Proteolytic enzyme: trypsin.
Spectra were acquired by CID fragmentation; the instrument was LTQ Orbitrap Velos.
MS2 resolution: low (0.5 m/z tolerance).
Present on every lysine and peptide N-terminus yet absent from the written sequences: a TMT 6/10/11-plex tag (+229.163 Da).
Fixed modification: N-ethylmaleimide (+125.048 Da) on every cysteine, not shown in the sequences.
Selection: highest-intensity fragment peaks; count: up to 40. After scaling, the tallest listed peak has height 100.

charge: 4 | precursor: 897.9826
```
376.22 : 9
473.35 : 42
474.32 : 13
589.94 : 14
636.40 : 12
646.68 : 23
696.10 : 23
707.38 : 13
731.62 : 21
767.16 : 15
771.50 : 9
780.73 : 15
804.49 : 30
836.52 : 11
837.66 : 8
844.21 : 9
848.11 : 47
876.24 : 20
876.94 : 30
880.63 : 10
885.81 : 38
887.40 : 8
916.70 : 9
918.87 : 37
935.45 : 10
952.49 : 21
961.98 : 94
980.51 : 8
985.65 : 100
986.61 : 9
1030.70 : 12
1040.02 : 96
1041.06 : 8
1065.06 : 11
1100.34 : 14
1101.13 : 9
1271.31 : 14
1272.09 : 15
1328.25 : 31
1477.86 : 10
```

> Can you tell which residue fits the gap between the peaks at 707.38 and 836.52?
The observed gap, 129.14, agrees with the residue mass of glutamate (E), 129.04.

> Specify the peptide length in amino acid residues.
It contains 28 residues.

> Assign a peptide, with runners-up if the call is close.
{"KDGGQYALVAACAAGGQGHAMIVEAYPK": "99%"}

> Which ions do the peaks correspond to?
y1	376.22
y2	473.35
y2 13C	474.32
b7 2+	589.94
y3	636.40
b8 2+	646.68
b9 2+	696.10
y4	707.38
b10 2+ or a3	731.62
b11 2+ or y20 3+	767.16
b19 3+	780.73
y21 3+ or b20 3+	804.49
y5	836.52
y5 13C	837.66
y14 2+	844.21
b21 3+	848.11
b22 3+	885.81
b13 2+	916.70
b23 3+	918.87
y6	935.45
b14 2+	952.49
b24 3+	961.98
b15 2+	980.51
b25 3+	985.65
y7-H2O	1030.70
b26 3+	1040.02
y19 2+	1100.34
b21 2+	1271.31

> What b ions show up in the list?
b7, b8, b9, b13, b14, b15, b19, b21, b22, b23, b24, b25 and b26.

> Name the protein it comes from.
Trifunctional enzyme subunit beta, mitochondrial (Hadhb, Q99JY0), residues 448 to 475.

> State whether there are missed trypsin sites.
missed=1; after K1.

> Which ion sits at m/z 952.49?
mz=952.49; ion=b14 2+; description=the first 14 residues (KDGGQYALVAACAA), charge 2+